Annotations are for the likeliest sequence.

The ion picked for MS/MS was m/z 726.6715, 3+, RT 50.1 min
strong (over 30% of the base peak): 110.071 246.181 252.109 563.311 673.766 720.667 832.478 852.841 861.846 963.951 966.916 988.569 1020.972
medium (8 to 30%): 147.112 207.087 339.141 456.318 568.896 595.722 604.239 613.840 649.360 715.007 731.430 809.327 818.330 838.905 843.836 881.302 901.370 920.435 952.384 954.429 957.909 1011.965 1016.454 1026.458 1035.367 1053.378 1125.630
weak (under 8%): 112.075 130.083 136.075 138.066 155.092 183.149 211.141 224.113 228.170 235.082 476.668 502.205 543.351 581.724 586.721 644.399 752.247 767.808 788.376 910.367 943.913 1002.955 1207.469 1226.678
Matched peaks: 147.112 y1 +K; 246.181 y2 +V; 456.318 y4 +PI; 543.351 y5 +S; 644.399 y6 +T; 731.430 y7 +S; 832.478 y8 +T; 988.569 y9 +K(+27.99); 1125.630 y10 +H; 563.311 y10²⁺; 1226.678 y11 +T; 613.840 y11²⁺; 649.360 y12²⁺ +A; 788.376 y14²⁺ +C(+45.99)E; 838.905 y15²⁺ +T; 920.435 y16²⁺ +Y; 963.951 y17²⁺ +S; 1020.972 y18²⁺ +N; 252.109 b2 +HN; 339.141 b3 +S; 502.205 b4 +Y; 752.247 b6 +TC(+45.99); 476.668 b8²⁺ +EA; 1053.378 b9 +T; 595.722 b10²⁺ +H; 673.766 b11²⁺ +K(+27.99); 767.808 b13²⁺ +TS; 818.330 b14²⁺ +T; 861.846 b15²⁺ +S; 910.367 b16²⁺ +P; 966.916 b17²⁺ +I; 1016.454 b18²⁺ +V; 228.170 y2-H2O; 1011.965 y18-H2O²⁺; 235.082 b2-NH3; 1035.367 b9-H2O; 586.721 b10-H2O²⁺; 809.327 b14-H2O²⁺; 852.841 b15-H2O²⁺; 901.370 b16-H2O²⁺; 957.909 b17-H2O²⁺; 224.113 a2; 720.667 prec-H2O³⁺; 110.071 Imm-H; 136.075 Imm-Y
Plausible peptides:
1) HNSYTC(+45.99)EATHK(+27.99)TSTSPIVK 90%
Modifications: methylthio (MMTS) blocking on C6 and formylation on K11 | Explained intensity: 86%

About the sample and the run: Protein digestion was performed with trypsin. Data acquired on LTQ Orbitrap Elite.